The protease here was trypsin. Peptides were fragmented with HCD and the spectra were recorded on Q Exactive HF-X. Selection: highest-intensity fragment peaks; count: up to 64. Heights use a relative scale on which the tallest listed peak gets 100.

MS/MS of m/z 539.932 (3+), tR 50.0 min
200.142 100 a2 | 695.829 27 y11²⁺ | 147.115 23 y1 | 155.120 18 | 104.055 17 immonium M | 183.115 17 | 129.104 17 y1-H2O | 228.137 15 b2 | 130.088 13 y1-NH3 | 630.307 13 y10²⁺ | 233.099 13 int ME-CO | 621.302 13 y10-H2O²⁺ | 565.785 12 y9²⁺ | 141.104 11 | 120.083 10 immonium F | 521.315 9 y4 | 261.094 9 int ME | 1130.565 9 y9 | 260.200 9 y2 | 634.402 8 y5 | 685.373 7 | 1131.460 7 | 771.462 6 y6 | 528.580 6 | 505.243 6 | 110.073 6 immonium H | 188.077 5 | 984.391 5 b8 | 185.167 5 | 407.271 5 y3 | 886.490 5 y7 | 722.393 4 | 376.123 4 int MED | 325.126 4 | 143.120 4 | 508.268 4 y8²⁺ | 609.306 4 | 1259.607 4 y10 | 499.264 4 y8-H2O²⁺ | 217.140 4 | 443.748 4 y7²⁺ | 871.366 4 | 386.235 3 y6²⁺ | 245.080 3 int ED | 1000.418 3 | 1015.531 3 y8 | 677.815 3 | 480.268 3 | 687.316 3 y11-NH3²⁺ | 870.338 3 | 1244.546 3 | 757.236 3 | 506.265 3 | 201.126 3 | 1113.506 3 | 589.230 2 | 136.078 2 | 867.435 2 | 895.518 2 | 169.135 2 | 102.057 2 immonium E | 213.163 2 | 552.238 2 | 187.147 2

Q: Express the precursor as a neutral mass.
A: Multiplying (m/z − 1.00728) by 3 gives a neutral mass of 1616.774 Da.

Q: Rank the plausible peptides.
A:
* NIMEDEDHLNFLK (very strong, 99%)

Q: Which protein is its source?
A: NrdH-redoxin (CKN69_03925, A0A2R7ZU28, Carnobacterium divergens), residues 33 to 45.